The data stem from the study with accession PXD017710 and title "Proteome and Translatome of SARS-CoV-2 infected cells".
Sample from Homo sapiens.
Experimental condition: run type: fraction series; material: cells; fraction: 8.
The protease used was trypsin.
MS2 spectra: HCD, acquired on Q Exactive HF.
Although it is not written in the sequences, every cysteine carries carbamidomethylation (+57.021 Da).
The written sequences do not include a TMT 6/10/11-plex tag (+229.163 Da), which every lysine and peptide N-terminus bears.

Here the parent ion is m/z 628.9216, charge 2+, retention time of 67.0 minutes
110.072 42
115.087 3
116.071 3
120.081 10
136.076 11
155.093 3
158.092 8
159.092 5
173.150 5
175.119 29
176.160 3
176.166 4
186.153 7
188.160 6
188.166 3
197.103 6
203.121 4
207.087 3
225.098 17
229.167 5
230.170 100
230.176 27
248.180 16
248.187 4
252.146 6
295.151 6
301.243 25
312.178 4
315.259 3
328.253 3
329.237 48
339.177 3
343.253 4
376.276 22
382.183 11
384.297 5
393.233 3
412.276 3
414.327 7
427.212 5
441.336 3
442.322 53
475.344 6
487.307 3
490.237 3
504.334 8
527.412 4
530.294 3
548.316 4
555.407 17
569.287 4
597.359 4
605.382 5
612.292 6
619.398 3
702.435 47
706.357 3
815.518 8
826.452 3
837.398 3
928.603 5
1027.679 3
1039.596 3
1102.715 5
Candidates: {"VLLPTQK": 0.99}
Modified residues: only the fixed ones | Elemental formula: C53[13C]8H107N11[15N]2O14 | Intensity explained: 51% | Bonds covered: 6 of 6 | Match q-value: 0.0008 | Species: Homo sapiens | Observed mass: 1255.829 Da | Residues the ladder does not order: none
Fragment ions: y1+ (376.276); y2+ (504.334); y3+ (605.382); y4+ (702.435); y5+ (815.518); y6+ (928.603); b1+ (329.237); b2+ (442.322); b3+ (555.407); y2-NH3+ (487.307); a1+ (301.243); a2+ (414.327); a3+ (527.412); whole tag (230.170)